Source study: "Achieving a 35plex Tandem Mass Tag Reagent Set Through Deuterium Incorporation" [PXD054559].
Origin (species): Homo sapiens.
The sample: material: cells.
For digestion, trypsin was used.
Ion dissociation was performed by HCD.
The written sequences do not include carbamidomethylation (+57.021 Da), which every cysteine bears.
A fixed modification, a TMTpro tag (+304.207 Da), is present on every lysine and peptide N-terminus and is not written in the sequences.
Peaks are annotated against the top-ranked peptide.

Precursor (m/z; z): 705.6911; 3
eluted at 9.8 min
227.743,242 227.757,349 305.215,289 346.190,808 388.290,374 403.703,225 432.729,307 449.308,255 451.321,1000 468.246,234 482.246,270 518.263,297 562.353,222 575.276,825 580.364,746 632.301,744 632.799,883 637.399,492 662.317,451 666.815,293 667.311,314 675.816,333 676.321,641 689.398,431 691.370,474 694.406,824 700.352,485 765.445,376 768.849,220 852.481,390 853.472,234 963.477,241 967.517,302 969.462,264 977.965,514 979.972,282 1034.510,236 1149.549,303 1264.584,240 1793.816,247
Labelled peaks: intact tag = 305.22, b3++ = 346.19, y1 = 451.32, b6++ = 482.25, y2-H2O = 562.35, b8++ = 575.28, y2 = 580.36, b9++ = 632.30, b9++ isotope = 632.80, b10-H2O++ = 666.82, b10-NH3++ = 667.31, b10++ = 675.82, b3 = 691.37, y3 = 694.41, y4 = 765.45, y5 = 852.48, b6 = 963.48, b7 = 1034.51, b8 = 1149.55
ID: RDDNSAAN[Deamidated]NSANEK
Reliability: 0.75
Could also be: RDDN[Deamidated]SAANNSANEK, probability 0.15
The peaks do not settle the modification site.
Protein's organism: Homo sapiens
Neutral mass: 2114.051 Da